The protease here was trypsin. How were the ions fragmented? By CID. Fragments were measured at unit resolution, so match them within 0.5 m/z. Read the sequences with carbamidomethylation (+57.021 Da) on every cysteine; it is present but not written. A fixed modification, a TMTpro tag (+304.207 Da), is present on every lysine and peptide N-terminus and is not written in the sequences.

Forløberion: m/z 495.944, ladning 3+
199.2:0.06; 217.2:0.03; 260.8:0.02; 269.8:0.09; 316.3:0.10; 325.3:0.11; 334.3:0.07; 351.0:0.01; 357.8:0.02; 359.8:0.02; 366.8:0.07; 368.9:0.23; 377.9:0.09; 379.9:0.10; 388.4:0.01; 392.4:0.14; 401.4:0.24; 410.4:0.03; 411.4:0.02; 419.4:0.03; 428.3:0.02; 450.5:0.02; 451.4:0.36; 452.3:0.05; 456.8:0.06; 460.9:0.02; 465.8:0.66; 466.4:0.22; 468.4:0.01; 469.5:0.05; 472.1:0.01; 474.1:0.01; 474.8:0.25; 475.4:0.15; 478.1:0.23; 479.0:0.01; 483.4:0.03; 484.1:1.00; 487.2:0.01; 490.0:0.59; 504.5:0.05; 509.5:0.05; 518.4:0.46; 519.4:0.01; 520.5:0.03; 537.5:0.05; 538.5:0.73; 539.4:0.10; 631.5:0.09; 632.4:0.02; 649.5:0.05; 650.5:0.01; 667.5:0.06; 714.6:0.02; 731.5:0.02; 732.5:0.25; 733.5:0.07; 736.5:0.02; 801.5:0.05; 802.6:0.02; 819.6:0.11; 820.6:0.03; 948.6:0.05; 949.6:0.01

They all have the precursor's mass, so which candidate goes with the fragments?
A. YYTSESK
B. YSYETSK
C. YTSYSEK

A fits best. Matched b and y ions by option: 13 for A, 7 for B and 6 for C.

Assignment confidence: secure
Peaks accounted for:
m/z 269.8: y2++
m/z 316.3: b2++
m/z 334.3: y3++
m/z 368.9: y4-H2O++
m/z 377.9: y4++
m/z 401.4: b4-H2O++
m/z 410.4: b4++
m/z 419.4: y5-H2O++
m/z 428.3: y5++
m/z 451.4: y1
m/z 452.3: y1 iso1
m/z 465.8: b5-H2O++
m/z 468.4: b1
m/z 474.8: b5++
m/z 490.0: precursor-H2O+++
m/z 509.5: b6-H2O++
m/z 518.4: b6++
m/z 520.5: y2-H2O
m/z 538.5: y2
m/z 539.4: y2 iso1
m/z 631.5: b2
m/z 632.4: b2 iso1
m/z 649.5: y3-H2O
m/z 650.5: y3-H2O iso1
m/z 667.5: y3
m/z 714.6: b3-H2O
m/z 732.5: b3
m/z 733.5: b3 iso1
m/z 736.5: y4-H2O
m/z 801.5: b4-H2O
m/z 802.6: b4-H2O iso1
m/z 819.6: b4
m/z 820.6: b4 iso1
m/z 948.6: b5
m/z 949.6: b5 iso1